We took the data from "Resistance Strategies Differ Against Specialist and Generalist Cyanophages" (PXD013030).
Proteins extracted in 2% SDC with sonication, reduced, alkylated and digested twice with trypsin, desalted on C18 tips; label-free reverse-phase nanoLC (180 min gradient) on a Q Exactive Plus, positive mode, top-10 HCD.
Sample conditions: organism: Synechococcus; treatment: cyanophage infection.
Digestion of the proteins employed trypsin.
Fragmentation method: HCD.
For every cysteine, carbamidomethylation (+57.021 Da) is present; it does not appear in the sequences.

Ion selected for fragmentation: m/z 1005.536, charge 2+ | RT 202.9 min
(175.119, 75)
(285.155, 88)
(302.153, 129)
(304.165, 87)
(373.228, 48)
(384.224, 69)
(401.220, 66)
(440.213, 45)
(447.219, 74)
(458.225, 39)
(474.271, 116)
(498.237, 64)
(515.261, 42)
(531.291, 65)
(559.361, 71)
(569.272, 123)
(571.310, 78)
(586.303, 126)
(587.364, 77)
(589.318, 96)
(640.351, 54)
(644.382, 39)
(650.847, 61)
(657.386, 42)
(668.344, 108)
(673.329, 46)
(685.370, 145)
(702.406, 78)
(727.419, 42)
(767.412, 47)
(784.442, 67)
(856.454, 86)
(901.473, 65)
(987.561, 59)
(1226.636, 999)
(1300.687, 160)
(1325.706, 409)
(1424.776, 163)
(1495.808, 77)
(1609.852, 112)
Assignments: 175.119 y_1, 531.291 y_5, 901.473 y_8, 1226.636 y_11, 1325.706 y_12, 1424.776 y_13, 1495.808 y_14, 1609.852 y_15, 302.153 b_3, 401.220 b_4, 515.261 b_5, 586.303 b_6, 685.370 b_7, 784.442 b_8, 498.237 b_5-NH3, 569.272 b_6-NH3, 668.344 b_7-NH3, 767.412 b_8-NH3, 373.228 a_4, 285.155 internal VNA, 384.224 internal GLVN
Putative peptide: MGLVNAVVPLDQLEAEGVR [0.99]
PTMs: none | Chemical formula: C87H148N24O28S | Calculated mass: 2009.0616 Da | Intensity explained: 70% | Bonds covered: 9 of 18 | Precursor neutral mass: 2009.057 Da